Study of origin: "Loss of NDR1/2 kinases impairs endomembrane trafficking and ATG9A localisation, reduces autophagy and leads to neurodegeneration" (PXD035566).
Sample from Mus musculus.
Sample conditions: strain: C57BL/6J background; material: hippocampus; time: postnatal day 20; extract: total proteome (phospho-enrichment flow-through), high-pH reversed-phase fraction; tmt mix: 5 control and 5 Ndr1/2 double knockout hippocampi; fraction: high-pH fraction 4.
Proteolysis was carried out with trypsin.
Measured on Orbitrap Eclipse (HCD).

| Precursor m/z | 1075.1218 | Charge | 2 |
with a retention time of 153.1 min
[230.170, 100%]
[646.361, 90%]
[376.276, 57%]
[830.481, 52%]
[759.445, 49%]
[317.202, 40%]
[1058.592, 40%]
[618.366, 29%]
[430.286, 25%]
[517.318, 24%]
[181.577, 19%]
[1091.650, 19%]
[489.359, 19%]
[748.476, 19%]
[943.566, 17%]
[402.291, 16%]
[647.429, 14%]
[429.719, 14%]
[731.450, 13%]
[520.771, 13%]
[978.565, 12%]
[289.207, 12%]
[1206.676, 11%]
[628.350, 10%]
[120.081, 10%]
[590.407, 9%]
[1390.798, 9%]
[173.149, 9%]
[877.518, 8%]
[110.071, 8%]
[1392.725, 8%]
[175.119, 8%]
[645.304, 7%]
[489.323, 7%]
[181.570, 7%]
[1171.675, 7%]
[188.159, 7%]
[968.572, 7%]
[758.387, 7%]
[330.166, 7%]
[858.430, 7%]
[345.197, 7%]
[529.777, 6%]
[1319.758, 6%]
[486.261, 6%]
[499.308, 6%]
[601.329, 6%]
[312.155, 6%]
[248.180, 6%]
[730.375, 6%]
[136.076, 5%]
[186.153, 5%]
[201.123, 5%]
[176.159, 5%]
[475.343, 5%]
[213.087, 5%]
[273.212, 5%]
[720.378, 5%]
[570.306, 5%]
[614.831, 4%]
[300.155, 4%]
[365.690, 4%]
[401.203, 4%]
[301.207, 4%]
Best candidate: [TMT6plex]-SLSEIAIDLTETGTLK[TMT6plex]
Probability: 99%
PTMs: a TMT 6/10/11-plex tag on the N-terminus and a TMT 6/10/11-plex tag on K16; Formula: C89[13C]8H167N19[15N]2O32; Theoretical neutral mass: 2148.2295 Da; Error: -0.2 ppm; Backbone bonds with an ion: 15 of 15; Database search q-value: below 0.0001; Source protein: FERM domain-containing protein 4A (Frmd4a, Q8BIE6); Location: 318-333; Precursor neutral mass: 2148.229 Da; Residues whose order the peaks leave open: none
Matched peaks:
376.276 y1
489.359 y2
590.407 y3
647.429 y4
748.476 y5
877.518 y6
978.565 y7
1091.650 y8
1206.676 y9
1319.758 y10
1390.798 y11
317.202 b1
430.286 b2
517.318 b3
646.361 b4
759.445 b5
830.481 b6
943.566 b7
1058.592 b8
1171.675 b9
731.450 y5-NH3
499.308 b3-H2O
628.350 b4-H2O
289.207 a1
402.291 a2
489.323 a3
618.366 a4
201.123 LS internal
300.155 AID internal
312.155 LSE-H2O internal
330.166 LSE internal
401.203 SEIA internal
230.170 tag ion